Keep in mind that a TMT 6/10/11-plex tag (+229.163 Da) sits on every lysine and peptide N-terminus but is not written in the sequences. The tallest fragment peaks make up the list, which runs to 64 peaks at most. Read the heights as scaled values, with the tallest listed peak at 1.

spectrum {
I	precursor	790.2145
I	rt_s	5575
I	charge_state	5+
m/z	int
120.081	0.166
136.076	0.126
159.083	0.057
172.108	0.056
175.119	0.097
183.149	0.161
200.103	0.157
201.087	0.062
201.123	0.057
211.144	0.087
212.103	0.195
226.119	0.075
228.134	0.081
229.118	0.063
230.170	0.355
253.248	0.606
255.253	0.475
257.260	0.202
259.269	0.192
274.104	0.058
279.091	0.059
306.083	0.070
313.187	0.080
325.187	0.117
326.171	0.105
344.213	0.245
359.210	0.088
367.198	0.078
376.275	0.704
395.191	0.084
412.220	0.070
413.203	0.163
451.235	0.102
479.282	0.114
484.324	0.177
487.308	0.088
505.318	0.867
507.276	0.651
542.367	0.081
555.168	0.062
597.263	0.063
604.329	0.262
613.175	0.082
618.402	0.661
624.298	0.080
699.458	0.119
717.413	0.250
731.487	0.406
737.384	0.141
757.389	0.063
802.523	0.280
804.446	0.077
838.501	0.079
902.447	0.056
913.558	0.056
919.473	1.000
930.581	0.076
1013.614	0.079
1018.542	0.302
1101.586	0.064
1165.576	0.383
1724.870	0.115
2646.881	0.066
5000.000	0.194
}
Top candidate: NYPLSDVM[Oxidation]PLDSPNIVQAAEGSSSADIQALLEK
Probability: 0.90
Mods: oxidation on M8
Molecular formula: C166[13C]8H282N40[15N]2O59S
Source protein: Sucrose-phosphate synthase (KIW84_041248, A0A9D4X7K4)
Location: 1027-1059
Protein's organism: Pisum sativum
Neutral mass: 3946.036 Da
Ions assigned: 919.473 b6, 505.318 y2, 376.275 y1, 618.402 y3, 507.276 b2, 731.487 y4, 1165.576 b8, 230.170 tag ion, 1018.542 b7, 802.523 y5, 604.329 b3, 717.413 b4, 344.213 b1, 212.103 int. PN, 413.203 int. PLSD, 183.149 int. PL-CO, 200.103 int. QA, 136.076 immonium Y, 325.187 int. PNI, 1724.870 b14-CH4SO, 479.282 a2, 326.171 int. PLD, 487.308 y2-H2O, 211.144 int. PL, 228.134 int. NI, 624.298 int. PLDSPN, 313.187 int. IQA, 804.446 b5, 930.581 y6, 412.220 int. SPNI, 229.118 int. LD, 201.087 int. AE, 274.104 int. EGS, 201.123 int. LS, 902.447 b6-NH3, 913.558 y6-NH3, 172.108 int. QA-CO

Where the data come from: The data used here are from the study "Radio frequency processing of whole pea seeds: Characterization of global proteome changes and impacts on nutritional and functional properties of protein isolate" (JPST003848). Species of origin: Lathyrus oleraceus subsp. oleraceus. Proteolytic enzyme: trypsin. Note that the instrument was Q Exactive.